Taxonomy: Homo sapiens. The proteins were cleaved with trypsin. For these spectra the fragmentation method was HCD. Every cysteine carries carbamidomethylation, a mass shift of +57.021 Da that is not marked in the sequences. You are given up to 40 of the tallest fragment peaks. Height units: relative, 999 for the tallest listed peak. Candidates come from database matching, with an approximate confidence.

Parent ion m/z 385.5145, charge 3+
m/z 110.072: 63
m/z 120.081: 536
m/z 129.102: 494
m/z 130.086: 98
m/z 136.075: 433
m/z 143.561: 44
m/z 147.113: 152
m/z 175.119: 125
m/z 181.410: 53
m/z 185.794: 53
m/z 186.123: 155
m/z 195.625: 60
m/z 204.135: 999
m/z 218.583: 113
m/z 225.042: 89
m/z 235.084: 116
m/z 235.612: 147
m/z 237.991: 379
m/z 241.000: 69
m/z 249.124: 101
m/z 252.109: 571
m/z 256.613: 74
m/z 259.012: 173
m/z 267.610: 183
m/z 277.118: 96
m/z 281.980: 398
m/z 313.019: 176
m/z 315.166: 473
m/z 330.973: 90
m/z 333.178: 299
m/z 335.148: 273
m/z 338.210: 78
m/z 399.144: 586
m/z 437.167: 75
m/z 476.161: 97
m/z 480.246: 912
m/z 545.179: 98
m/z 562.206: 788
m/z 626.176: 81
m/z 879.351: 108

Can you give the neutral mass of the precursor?
The value is 1153.522 Da, the product of (m/z − 1.00728) and 3.

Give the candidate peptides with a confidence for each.
NHM(+15.99)YLFEGK (very strong)

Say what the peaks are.
147.11 y1; 204.14 y2; 333.18 y3; 480.25 y4; 252.11 b2; 399.14 b3; 562.21 b4; 129.10 y1-H2O; 130.09 y1-NH3; 186.12 y2-H2O; 315.17 y3-H2O; 235.08 b2-NH3; 335.15 b3-CH4SO; 545.18 b4-NH3; 249.12 internal-FE-CO; 277.12 internal-FE; 110.07 imm H; 120.08 imm F; 136.08 imm Y

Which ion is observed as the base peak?
At m/z 204.135: y2, corresponding to the last 2 residues (GK), charge 1+.

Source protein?
Chromodomain-helicase-DNA-binding protein 1-like (CHD1L, Q86WJ1), residues 570 to 578.